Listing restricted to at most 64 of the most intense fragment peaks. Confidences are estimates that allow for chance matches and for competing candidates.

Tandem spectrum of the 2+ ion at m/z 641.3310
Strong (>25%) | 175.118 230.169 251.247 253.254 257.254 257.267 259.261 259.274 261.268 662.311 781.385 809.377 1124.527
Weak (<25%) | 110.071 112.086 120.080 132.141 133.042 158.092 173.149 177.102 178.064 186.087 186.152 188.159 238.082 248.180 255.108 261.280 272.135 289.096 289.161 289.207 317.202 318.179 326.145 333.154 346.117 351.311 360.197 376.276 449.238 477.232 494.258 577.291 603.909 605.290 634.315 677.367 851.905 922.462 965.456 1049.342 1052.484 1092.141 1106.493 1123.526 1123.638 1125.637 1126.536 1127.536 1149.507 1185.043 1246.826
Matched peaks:
112.09 Imm-R-NH3
120.08 Imm-F
133.04 Imm-C(cam)
158.09 y(1)-NH3
175.12 y(1)
230.17 intact tag
272.14 y(2)-NH3
289.16 y(2)
289.21 a(1)
317.20 b(1)
360.20 y(3)
449.24 a(2)
477.23 b(2)
577.29 a(3)
605.29 b(3)
634.32 a(4)
662.31 b(4)
677.37 y(6)
781.39 a(5)
809.38 b(5)
922.46 b(6)
965.46 y(8)
Peptide call: (+229.16)-SC(+57.02)QGFLANR, probability 0.99
Mods: a TMT 6/10/11-plex tag on the N-terminus and carbamidomethylation on C2 | Formula: C51[13C]4H89N16[15N]O16S | Theoretical neutral mass: 1280.6498 Da | Precursor error: -1.9 ppm | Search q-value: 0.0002 | Protein: Peroxisomal bifunctional enzyme (MGAL_10B016883, A0A8B6C3S0) | Residues: 474-482 | Measured neutral mass: 1280.647 Da | Residues the ladder does not order: none

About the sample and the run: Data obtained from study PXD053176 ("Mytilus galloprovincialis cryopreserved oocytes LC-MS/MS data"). The sample under study is from Mytilus galloprovincialis. Sample conditions: material: oocytes; multiplexed conditions: seawater control, DMSO 1.5 M, ethylene glycol 1.5 M, each cryoprotectant with flash freezing or monitored slow freezing; fraction: 5. The proteins had been digested by trypsin. Instrument for these spectra: LTQ Orbitrap Elite.